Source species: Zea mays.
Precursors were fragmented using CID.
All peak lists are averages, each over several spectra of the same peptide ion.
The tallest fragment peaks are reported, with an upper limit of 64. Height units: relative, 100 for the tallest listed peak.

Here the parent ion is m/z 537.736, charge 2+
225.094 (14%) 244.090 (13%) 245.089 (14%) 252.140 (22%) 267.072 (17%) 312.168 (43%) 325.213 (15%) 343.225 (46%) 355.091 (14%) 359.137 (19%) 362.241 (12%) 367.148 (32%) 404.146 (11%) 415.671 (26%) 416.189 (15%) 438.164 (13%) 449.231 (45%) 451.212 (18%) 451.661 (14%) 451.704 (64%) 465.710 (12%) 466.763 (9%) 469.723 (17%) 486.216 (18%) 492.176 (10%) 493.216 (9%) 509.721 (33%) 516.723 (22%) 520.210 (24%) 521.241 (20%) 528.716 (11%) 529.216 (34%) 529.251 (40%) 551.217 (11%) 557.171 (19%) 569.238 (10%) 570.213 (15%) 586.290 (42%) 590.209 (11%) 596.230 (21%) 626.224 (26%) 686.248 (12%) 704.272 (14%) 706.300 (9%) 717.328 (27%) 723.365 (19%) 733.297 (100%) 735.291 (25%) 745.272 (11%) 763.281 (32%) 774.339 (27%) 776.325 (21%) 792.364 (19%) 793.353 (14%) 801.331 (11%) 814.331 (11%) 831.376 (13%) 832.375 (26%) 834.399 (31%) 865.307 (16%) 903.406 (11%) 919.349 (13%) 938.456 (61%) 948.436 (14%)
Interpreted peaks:
312.168  y2 +HR
449.231  y3 +H
586.290  y4 +H
717.328  y5 +M
774.339  y6 +G
831.376  y7 +G
416.189  y7++
451.704  y8++ +A
244.090  b3 +GN[+0.9840]A
626.224  b7
763.281  b8 +H
814.331  y7-NH3
745.272  b8-H2O
735.291  a8
528.716  prec-H2O++
529.216  prec-NH3++
Top hit: GN[+0.9840]AGGMHHHR
Chance of being right: 99%
Runners-up: n/a
Modified residues: deamidation on N2
Calculated monoisotopic mass: 1073.4573 Da
Bonds covered: 7 of 9
Residues the ladder does not order: G1-N2, H9-R10